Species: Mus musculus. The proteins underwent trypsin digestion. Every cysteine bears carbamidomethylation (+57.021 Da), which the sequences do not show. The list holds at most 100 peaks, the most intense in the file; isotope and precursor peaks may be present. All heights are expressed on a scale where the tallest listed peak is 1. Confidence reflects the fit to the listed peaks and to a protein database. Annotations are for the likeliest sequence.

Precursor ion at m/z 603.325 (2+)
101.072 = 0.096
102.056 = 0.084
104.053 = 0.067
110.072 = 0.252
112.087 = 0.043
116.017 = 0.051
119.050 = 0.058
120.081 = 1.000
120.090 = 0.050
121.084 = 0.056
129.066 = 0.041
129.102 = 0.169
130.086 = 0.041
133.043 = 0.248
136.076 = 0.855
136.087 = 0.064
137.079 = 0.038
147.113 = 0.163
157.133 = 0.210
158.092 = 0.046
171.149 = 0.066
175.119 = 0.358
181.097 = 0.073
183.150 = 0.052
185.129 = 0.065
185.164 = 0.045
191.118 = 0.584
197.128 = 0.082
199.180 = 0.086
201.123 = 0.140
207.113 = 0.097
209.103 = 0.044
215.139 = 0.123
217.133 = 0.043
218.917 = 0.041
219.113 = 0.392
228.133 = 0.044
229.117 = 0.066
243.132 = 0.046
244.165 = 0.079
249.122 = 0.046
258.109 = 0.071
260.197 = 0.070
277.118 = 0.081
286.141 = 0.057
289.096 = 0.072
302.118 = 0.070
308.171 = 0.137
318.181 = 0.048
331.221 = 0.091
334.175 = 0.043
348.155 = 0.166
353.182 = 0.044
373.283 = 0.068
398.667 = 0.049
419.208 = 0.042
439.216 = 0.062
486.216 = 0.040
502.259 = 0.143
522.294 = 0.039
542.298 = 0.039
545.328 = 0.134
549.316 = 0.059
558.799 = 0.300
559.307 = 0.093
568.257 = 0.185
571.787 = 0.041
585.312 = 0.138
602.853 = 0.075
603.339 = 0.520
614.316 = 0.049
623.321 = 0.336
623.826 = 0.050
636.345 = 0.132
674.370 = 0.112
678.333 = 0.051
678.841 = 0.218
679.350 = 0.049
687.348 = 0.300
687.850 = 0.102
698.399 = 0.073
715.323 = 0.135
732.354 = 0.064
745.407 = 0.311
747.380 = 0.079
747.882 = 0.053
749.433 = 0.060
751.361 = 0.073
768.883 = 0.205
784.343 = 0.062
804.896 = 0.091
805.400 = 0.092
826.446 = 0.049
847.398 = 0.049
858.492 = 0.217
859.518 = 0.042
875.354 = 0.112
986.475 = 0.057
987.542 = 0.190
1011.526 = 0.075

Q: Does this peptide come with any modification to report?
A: None to report.

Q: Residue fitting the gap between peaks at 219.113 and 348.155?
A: Here the gap is 129.042, a match for glutamate (E) with its residue mass of 129.043.

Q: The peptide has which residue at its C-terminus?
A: K, that is, lysine.

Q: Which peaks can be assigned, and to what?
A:
E immonium: 102.06
F immonium: 120.08
F immonium isotope: 121.08
y1-H2O: 129.10
y1-NH3: 130.09
y1: 147.11
a2: 191.12
b2: 219.11
int. AEG: 258.11
y2: 260.20
int. GDL: 286.14
b3: 348.16
y3: 373.28
y5: 545.33
y10-H2O++: 558.80
y6: 674.37
y7: 745.41
y8: 858.49
y9: 987.54

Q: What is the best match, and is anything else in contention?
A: AFELAEGDLLK (prob. 0.99)
Probably co-isolated: VAHMEFCYQELCQLAAERR (4+, m/z 603.53): y1 175.12, b3 308.17, y2 331.22, b5 568.26, b6 715.32, b7 875.35